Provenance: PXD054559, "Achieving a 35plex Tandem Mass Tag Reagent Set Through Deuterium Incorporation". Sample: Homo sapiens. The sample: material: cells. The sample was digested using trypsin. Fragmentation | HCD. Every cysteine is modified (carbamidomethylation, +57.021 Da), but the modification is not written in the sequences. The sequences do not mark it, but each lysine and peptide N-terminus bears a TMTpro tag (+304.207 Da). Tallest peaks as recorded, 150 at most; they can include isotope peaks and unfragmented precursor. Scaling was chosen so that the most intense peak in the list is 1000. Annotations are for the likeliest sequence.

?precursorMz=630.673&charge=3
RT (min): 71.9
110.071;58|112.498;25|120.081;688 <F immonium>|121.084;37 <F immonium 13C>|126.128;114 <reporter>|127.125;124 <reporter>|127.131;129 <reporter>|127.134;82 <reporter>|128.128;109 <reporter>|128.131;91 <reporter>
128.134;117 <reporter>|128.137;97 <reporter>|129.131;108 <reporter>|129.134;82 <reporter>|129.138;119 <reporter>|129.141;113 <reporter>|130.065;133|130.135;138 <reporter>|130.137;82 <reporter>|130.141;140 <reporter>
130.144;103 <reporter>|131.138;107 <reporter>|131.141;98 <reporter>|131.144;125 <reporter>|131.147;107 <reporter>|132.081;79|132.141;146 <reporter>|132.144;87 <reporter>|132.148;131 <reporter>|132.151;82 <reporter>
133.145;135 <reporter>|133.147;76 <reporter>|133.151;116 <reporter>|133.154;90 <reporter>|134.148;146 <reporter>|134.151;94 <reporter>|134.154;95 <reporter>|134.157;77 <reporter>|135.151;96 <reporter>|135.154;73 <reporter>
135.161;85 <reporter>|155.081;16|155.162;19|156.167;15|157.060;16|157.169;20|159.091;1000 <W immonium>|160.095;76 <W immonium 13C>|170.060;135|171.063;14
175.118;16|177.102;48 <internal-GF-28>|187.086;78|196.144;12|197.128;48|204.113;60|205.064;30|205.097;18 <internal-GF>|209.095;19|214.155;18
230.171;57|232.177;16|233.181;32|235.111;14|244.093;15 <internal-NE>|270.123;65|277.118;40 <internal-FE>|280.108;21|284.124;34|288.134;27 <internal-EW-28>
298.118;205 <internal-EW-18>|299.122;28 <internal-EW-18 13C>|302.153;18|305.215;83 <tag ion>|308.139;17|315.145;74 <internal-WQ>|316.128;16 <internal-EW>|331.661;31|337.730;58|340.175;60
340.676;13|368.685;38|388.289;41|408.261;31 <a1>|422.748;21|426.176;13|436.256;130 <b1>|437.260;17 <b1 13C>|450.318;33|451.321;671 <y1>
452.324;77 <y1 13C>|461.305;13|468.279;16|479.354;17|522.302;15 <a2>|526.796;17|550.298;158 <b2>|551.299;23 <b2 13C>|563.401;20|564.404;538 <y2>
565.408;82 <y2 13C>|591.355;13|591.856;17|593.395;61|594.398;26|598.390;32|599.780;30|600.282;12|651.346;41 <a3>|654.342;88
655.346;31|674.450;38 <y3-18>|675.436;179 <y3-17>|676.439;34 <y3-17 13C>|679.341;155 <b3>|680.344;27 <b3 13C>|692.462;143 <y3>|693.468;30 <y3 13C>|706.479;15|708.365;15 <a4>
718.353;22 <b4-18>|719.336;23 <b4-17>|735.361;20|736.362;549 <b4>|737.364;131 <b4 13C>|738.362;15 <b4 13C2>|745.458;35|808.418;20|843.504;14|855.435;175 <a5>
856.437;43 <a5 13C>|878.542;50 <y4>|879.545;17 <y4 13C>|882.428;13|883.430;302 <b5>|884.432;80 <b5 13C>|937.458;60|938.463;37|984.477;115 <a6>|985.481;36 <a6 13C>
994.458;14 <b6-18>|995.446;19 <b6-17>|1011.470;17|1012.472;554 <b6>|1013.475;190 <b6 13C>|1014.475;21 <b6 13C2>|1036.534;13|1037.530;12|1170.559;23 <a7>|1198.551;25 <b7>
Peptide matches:
- MNEGFEWQLK 99%
Calculated mass: 1889.0003 Da | Matched intensity: 84% | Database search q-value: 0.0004 | Taxon: Homo sapiens